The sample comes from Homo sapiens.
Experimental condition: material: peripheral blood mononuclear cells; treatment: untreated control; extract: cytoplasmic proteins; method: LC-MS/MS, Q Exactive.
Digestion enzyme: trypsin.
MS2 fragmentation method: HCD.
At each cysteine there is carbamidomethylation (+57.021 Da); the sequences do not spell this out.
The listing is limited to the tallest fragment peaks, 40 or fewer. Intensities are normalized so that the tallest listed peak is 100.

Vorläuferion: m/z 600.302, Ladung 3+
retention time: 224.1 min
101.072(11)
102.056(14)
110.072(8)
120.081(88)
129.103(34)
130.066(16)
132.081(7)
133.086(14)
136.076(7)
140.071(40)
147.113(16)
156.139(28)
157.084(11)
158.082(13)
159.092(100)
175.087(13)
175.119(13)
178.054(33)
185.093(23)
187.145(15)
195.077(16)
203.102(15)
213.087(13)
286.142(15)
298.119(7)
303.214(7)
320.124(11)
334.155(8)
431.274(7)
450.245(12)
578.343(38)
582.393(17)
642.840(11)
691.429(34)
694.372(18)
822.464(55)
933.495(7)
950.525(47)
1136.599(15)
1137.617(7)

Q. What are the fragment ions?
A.
| m/z | ion |
|---|---|
| 147.11 | y1 +K |
| 303.21 | y2 +R |
| 431.27 | y3 +Q |
| 578.34 | y4 +F |
| 691.43 | y5 +I |
| 822.46 | y6 +M |
| 950.53 | y7 +Q |
| 1136.60 | y8 +W |
| 129.10 | y1-H2O |
| 933.50 | y7-NH3 |
| 213.09 | b2-H2O |
| 102.06 | a1 |
| 203.10 | a2 |
| 286.14 | internal IGD |
| 320.12 | internal GDF |
| 334.16 | internal FW |
| 101.07 | imm(Q) |
| 120.08 | imm(F) |
| 159.09 | imm(W) |

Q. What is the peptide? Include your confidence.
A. ETIGDFWQMIFQRK - 99%